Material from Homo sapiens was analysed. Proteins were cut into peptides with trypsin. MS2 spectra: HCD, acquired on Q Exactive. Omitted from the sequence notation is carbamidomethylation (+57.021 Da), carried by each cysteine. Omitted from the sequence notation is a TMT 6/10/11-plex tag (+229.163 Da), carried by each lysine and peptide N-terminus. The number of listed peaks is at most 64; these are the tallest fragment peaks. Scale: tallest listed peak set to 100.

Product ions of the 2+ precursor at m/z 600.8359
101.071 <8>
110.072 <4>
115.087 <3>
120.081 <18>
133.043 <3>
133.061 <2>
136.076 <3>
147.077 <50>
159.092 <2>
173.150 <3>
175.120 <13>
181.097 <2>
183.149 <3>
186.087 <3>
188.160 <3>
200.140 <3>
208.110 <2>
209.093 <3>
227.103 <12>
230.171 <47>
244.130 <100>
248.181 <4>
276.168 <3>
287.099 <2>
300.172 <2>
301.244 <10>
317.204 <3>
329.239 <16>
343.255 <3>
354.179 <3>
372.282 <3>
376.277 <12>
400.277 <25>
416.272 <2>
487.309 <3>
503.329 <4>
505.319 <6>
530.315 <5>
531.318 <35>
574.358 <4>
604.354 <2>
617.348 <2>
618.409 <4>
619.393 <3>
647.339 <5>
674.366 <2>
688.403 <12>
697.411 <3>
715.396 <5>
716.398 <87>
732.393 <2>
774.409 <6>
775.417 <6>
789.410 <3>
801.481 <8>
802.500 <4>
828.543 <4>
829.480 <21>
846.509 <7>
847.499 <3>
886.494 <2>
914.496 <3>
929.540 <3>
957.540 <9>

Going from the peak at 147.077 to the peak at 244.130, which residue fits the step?
The gap is 97.053, which matches proline (P), residue mass 97.053.

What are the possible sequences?
VAMANIQPQ
Estimated confidence: 0.99

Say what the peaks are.
244.130  y2
716.398  b5
147.077  y1
230.171  intact tag
531.318  b3
400.277  b2
829.480  b6
329.239  b1
688.403  a5
227.103  y2-NH3
301.244  a1
957.540  b7
101.071  imm Q
186.087  int AN
354.179  y3-H2O
929.540  a7
372.282  a2